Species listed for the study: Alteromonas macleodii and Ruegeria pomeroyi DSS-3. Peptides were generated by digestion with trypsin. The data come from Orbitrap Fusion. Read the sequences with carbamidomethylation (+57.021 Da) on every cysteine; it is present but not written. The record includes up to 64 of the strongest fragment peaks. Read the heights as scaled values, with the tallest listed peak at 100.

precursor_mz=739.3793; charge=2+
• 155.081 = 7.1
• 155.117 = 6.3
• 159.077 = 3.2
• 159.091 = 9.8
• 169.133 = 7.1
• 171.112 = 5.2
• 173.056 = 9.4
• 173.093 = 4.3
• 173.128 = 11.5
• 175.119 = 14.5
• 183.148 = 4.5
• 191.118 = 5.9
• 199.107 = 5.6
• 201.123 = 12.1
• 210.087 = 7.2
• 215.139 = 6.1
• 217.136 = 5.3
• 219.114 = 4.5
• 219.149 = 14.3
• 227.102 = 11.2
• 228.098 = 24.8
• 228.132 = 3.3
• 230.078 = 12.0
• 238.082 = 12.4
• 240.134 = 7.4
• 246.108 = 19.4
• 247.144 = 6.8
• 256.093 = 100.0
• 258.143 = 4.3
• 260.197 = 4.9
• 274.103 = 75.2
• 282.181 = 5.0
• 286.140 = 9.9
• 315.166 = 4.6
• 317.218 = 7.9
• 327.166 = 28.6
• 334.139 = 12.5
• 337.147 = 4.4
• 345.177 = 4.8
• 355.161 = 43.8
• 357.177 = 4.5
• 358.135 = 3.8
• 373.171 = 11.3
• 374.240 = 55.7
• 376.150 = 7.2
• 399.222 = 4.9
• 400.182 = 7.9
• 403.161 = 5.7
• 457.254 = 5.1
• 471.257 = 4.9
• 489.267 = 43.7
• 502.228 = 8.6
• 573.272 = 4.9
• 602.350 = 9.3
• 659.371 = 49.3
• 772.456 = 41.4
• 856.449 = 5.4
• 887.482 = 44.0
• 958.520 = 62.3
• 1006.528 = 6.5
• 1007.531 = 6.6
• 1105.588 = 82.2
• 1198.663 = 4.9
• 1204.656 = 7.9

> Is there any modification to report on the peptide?
No modifications to list.

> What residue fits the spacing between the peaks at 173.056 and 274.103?
Observed difference: 101.047. Matching residue: threonine (T). Residue mass: 101.048.

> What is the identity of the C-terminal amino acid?
That is lysine (K).

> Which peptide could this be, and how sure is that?
* DGTVFADLGIDGGIK (confidence 0.99)

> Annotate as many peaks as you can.
260.197 y2
317.218 y3
374.240 y4
489.267 y5
602.350 y6
659.371 y7
772.456 y8
887.482 y9
958.520 y10
1105.588 y11
1204.656 y12
173.056 b2
274.103 b3
373.171 b4
471.257 y5-H2O
256.093 b3-H2O
355.161 b4-H2O
502.228 b5-H2O
573.272 b6-H2O
246.108 a3
345.177 a4
159.077 int. GT
171.112 int. LG
173.128 int. TV-CO
191.118 int. FA-CO
201.123 int. TV
219.114 int. FA
219.149 int. VF-CO
228.132 int. GGI
230.078 int. DGG
240.134 int. GTV-H2O
247.144 int. VF
258.143 int. GTV
286.140 int. DLG
334.139 int. FAD
357.177 int. ADLG
399.222 int. DLGI